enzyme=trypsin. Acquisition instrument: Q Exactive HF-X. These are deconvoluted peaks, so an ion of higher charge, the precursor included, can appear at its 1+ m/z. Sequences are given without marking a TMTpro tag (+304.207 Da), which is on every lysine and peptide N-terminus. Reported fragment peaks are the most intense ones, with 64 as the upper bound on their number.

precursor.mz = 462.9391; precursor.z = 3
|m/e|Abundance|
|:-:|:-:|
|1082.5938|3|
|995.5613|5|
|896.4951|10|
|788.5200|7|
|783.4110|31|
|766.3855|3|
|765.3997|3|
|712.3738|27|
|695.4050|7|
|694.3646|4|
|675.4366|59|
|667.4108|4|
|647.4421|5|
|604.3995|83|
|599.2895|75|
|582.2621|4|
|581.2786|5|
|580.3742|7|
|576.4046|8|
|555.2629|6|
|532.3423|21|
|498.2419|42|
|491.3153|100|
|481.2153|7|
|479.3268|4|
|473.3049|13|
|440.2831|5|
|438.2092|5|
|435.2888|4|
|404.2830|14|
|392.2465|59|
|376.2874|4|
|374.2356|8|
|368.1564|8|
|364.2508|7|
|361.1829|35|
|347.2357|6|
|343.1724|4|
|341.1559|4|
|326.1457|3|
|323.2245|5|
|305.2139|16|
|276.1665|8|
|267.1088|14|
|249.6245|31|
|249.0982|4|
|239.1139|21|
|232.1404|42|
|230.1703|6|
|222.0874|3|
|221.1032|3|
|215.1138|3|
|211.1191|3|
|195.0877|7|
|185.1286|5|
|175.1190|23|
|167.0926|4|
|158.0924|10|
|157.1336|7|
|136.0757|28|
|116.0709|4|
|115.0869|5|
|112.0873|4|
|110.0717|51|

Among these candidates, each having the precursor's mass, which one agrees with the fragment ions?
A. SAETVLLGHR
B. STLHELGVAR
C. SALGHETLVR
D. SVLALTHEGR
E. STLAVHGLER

D
Matched b and y ions stand at 3 for A, 3 for B, 3 for C, 15 for D and 3 for E.

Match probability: 0.99
Assignments: {"110.0717": "Imm-H", "112.0873": "Imm-R-NH3", "157.1336": "internal LA-CO", "158.0924": "y1-NH3", "175.1190": "y1", "185.1286": "internal LA", "211.1191": "internal TH-CO", "215.1138": "y2-NH3", "221.1032": "internal TH-H2O", "232.1404": "y2", "239.1139": "internal TH", "249.0982": "internal HE-H2O", "249.6245": "y4++", "267.1088": "internal HE", "305.2139": "cleaved tag", "343.1724": "y3-H2O", "361.1829": "y3", "364.2508": "a1", "368.1564": "internal THE", "392.2465": "b1", "473.3049": "b2-H2O", "481.2153": "y4-NH3", "491.3153": "b2", "498.2419": "y4", "576.4046": "a3", "581.2786": "y5-H2O", "582.2621": "y5-NH3", "599.2895": "y5", "604.3995": "b3", "647.4421": "a4", "675.4366": "b4", "694.3646": "y6-H2O", "712.3738": "y6", "765.3997": "y7-H2O", "766.3855": "y7-NH3", "783.4110": "y7", "788.5200": "b5", "896.4951": "y8", "995.5613": "y9"}